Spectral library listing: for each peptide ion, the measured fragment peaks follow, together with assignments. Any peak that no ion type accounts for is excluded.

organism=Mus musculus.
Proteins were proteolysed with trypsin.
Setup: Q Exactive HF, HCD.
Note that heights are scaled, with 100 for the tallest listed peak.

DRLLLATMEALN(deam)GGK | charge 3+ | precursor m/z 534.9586
129.103 (52) (y1-H2O)
130.086 (21) (y1-NH3)
147.113 (34) (y1)
186.124 (18) (y2-H2O)
204.135 (20) (y2)
255.109 (17) (b2-NH3)
261.156 (73) (y3)
358.173 (14) (y4-H2O)
359.157 (16) (y4-NH3)
368.194 (14) (b3-NH3)
376.183 (100) (y4)
385.220 (14) (b3)
489.267 (31) (y5)
498.304 (36) (b4)
560.304 (30) (y6)
583.394 (21) (a5)
611.388 (48) (b5)
654.431 (24) (a6)
682.426 (45) (b6)
689.346 (26) (y7)
765.463 (29) (b7-H2O)
783.473 (24) (b7)
Confidence: 0.99